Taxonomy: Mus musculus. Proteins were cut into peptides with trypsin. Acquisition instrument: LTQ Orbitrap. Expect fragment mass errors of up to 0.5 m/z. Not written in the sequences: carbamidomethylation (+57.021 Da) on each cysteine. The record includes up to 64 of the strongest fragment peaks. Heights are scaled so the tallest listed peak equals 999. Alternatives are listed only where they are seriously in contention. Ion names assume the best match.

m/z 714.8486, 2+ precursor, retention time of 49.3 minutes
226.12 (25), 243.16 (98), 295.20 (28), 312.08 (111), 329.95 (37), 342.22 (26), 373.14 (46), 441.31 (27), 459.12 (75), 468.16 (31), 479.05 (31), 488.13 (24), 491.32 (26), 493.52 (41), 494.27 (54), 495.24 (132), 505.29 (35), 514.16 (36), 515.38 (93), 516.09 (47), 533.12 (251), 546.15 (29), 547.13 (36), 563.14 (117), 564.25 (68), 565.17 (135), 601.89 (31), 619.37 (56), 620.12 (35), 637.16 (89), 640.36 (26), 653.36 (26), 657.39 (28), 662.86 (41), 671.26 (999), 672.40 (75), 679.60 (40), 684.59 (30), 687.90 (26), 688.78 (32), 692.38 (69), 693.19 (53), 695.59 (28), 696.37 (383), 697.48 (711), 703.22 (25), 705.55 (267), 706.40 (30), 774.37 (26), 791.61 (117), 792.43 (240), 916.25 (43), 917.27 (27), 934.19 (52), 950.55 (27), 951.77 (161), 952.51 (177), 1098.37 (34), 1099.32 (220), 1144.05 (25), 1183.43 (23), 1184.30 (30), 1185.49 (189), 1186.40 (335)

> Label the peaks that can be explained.
b(2)-NH3 226.12, b(2) 243.16, b(3)-H2O 312.08, b(3) 329.95, b(4)-H2O 459.12, y(4) 495.24, b(5)-NH3 620.12, b(5) 637.16, precursor-H2O^2+ 705.55, y(7)-H2O 774.37, y(7) 792.43, b(8)-H2O 916.25, y(8) 952.51, y(9) 1099.32, y(10) 1186.40

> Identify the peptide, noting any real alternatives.
NQSFCPTVNLDK[Label:13C(6)]
Reliability: 99%